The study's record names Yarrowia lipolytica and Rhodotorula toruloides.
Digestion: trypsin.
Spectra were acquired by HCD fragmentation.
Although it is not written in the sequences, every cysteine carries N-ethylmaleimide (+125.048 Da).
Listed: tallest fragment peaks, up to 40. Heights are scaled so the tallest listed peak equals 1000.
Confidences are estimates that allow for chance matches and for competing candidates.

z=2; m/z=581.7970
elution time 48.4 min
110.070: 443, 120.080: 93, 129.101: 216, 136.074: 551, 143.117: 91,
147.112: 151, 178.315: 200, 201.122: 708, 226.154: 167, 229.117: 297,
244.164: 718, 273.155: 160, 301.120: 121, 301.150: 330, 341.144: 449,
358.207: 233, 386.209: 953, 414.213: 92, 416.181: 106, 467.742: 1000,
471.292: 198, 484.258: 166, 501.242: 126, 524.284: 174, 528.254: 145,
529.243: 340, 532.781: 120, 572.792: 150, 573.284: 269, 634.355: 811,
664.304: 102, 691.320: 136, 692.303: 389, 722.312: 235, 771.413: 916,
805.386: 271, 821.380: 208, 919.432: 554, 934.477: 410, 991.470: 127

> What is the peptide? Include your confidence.
DLYHYINPK (almost certain)

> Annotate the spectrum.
[(110.070, "imm(H)"), (129.101, "y(1)-H2O"), (136.074, "imm(Y)"), (147.112, "y(1)"), (201.122, "a(2)"), (226.154, "y(2)-H2O"), (229.117, "b(2)"), (244.164, "y(2)"), (358.207, "y(3)"), (386.209, "y(6)++"), (414.213, "internal LYH"), (467.742, "y(7)++"), (471.292, "y(4)"), (501.242, "a(4)"), (524.284, "y(8)++"), (528.254, "internal HYIN"), (529.243, "b(4)"), (572.792, "p-H2O++"), (573.284, "p-NH3++"), (634.355, "y(5)"), (664.304, "a(5)"), (692.303, "b(5)"), (771.413, "y(6)"), (805.386, "b(6)"), (919.432, "b(7)"), (934.477, "y(7)")]